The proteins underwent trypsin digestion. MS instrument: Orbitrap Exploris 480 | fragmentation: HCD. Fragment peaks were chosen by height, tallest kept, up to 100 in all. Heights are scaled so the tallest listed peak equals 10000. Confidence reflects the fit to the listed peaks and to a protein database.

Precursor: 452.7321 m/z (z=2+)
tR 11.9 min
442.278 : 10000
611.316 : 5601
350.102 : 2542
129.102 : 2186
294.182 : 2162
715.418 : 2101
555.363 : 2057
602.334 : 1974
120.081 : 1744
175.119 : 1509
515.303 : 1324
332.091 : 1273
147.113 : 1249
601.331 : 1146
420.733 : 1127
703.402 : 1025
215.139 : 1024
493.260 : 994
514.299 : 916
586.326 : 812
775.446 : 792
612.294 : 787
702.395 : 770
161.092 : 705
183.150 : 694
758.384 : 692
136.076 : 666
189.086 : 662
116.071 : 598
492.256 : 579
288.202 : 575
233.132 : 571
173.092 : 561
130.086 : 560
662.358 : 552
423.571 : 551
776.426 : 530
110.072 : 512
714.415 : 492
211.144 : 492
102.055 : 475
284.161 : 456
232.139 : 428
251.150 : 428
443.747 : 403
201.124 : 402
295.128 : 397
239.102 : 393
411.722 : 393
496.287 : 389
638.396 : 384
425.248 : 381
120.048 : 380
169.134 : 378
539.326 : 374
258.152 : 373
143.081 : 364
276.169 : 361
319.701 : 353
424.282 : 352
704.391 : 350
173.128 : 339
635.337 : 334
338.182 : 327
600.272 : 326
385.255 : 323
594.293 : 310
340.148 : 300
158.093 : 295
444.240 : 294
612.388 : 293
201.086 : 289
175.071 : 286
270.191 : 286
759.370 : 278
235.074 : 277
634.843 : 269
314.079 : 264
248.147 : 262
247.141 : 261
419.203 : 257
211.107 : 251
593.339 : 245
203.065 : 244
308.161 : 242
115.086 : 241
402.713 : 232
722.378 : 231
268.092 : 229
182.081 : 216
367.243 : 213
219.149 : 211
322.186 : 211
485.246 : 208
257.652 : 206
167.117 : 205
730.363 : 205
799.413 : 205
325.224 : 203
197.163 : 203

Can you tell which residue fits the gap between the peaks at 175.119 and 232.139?
Subtraction gives 57.020, which matches the residue mass of glycine (G) (57.021).

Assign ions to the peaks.
158.093 is y1-NH3, 175.071 is a2, 175.119 is y1, 203.065 is b2, 232.139 is y2, 332.091 is b3-H2O, 350.102 is b3, 420.733 is precursor-CH4SO++, 425.248 is y4-NH3, 442.278 is y4, 555.363 is y5, 638.396 is y6-CH4SO, 702.395 is y6

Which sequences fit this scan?
- DSM(ox)IPIGR	very high, 98%

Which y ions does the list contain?
y1, y2, y4, y5 and y6.

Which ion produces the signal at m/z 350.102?
The ion at m/z 350.102 is b3, corresponding to the first 3 residues (DSM), charge 1+.

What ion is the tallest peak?
m/z 442.278: y4, the last 4 residues (PIGR), charge 1+.

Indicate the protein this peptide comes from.
ATP synthase subunit alpha (atpA, A0A1M4YIJ1, Desulfofundulus australicus), residues 158 to 165; it is shared, with other genes numbering 2.